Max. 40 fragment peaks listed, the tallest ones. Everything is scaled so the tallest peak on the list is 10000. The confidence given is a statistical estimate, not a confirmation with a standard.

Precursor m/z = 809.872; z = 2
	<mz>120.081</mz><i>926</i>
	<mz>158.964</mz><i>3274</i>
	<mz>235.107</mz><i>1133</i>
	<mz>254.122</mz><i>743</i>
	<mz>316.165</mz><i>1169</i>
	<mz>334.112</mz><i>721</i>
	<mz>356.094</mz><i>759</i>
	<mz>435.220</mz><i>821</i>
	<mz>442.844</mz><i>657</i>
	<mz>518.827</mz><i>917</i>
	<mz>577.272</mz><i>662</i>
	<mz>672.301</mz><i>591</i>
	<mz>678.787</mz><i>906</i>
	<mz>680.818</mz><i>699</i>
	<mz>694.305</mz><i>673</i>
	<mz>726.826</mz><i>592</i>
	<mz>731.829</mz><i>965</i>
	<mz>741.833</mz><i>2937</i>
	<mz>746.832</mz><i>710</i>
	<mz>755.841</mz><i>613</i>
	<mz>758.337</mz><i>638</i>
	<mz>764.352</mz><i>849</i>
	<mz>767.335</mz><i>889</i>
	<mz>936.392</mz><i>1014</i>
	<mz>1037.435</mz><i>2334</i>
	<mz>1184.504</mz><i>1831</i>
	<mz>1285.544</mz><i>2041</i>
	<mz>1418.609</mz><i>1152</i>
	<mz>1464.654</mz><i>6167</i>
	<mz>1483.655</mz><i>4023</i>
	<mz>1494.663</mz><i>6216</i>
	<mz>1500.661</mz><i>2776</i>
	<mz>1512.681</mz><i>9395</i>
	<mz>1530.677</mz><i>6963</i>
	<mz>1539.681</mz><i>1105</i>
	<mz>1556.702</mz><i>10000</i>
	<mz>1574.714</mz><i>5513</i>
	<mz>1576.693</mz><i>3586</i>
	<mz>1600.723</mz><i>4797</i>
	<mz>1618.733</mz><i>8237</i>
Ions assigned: y8+ = 936.39 | y9+ = 1037.44 | y11+ = 1285.54 | b2+ = 235.11 | b4+ = 435.22 | b10+ = 1184.50 | b3-H2O+ = 316.17 | imm. F = 120.08
ID: FSVTFTEENENSSK, 85%
PTMs: none
Molecular formula: C69H103N17O28
Bond coverage: 6 of 13
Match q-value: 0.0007

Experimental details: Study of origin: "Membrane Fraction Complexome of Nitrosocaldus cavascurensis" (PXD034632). The specimen is from Candidatus Nitrosocaldus cavascurensis. Conditions of this sample: material: cell membrane fraction; medium: freshwater medium with 1 mM ammonium chloride and 1 mM pyruvate; setting: bioreactor batch culture at 68 °C, pH 7.0; extract: n-dodecyl-beta-D-maltoside solubilized membrane proteins, blue-native PAGE gel bands. Protein digestion was performed with trypsin. Spectra were acquired on Q Exactive HF. Fragment m/z values are singly charged equivalents where a charge could be assigned, and as recorded otherwise.